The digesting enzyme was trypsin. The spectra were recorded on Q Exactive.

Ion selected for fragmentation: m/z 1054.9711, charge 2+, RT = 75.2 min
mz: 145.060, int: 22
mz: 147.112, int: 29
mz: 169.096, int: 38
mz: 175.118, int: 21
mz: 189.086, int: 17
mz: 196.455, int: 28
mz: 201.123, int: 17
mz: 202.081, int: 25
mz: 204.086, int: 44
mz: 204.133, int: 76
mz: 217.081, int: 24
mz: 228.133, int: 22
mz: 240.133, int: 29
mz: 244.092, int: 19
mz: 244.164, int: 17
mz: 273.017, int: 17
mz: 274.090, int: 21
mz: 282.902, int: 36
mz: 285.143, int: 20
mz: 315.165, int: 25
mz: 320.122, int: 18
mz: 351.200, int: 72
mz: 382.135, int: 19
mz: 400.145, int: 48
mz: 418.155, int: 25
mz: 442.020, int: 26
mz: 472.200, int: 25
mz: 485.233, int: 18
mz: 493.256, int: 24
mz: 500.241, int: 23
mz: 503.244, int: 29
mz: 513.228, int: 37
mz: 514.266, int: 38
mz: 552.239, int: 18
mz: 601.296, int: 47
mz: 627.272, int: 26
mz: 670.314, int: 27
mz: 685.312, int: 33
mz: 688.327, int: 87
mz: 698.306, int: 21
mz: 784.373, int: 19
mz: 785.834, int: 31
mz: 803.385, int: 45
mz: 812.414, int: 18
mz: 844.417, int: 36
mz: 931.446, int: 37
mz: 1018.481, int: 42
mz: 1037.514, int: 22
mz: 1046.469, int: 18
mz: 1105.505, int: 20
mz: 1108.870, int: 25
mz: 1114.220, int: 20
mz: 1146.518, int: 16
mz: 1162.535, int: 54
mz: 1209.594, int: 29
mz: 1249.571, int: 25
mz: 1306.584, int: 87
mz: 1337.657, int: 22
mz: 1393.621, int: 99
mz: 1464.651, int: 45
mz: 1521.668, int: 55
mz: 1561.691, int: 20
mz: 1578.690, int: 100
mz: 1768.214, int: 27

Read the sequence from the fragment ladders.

The neutral mass is 2107.928 Da for the 2+ precursor at m/z 1054.9711.

y series (read from the C-terminus; start 19.018, water plus a proton):
y1 147.112: +128.094 = K
y2 204.133: +57.021 = G
y3 351.200: +147.067 = F
y4 514.266: +163.066 = Y
y5 601.296: +87.030 = S
y6 688.327: +87.031 = S
y(n) 844.417: +156.090 = possibly R, or G + V (order not shown)
y(n) 931.446: +87.029 = S
y(n) 1018.481: +87.035 = S
y(n) 1105.505: +87.024 = S
y(n) 1162.535: +57.030 = G
y(n) 1249.571: +87.036 = S
y(n) 1306.584: +57.013 = G
y(n) 1393.621: +87.037 = S
y(n) 1464.651: +71.030 = A
y(n) 1521.668: +57.017 = G
y(n) 1578.690: +57.022 = G
The last y ion falls 530.24 short of MH+, which corresponds to an open gap

The b ions, taken from the N-terminus, build up from a proton (1.007):
b2 217.081: +216.074 = possibly D + T, or E + S (order not shown)
b(n) 418.155: +201.074 = possibly N + S (order not shown)

From b 418.155, y 1578.690 and the neutral mass: 113.10 = L/I

Result: (216.074 Da)(201.074 Da)LGGASGSGSSS(156.090 Da)SSYFGK, incomplete where a mass is shown. Any L could be I.

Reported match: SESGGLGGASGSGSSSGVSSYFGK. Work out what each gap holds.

216.074: SE, 216.075 by calculation
201.074: SGG, 201.075 by calculation
156.090: GV, 156.090 by calculation
Peptide mass: 2107.929 Da (calculated).

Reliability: very strong
Peaks accounted for:
mz,ion
145.060,internal SG
147.112,y1
189.086,a2
202.081,internal SGG
204.133,y2
217.081,b2
228.133,internal GGL
315.165,internal SGGL
351.200,y3
400.145,b5-H2O
418.155,b5
513.228,b6-H2O
514.266,y4
601.296,y5
627.272,b8-H2O
670.314,y6-H2O
688.327,y6
698.306,b9-H2O
844.417,y8
931.446,y9
1018.481,y10
1105.505,y11
1162.535,y12
1249.571,y13
1306.584,y14
1393.621,y15
1464.651,y16
1521.668,y17
1578.690,y18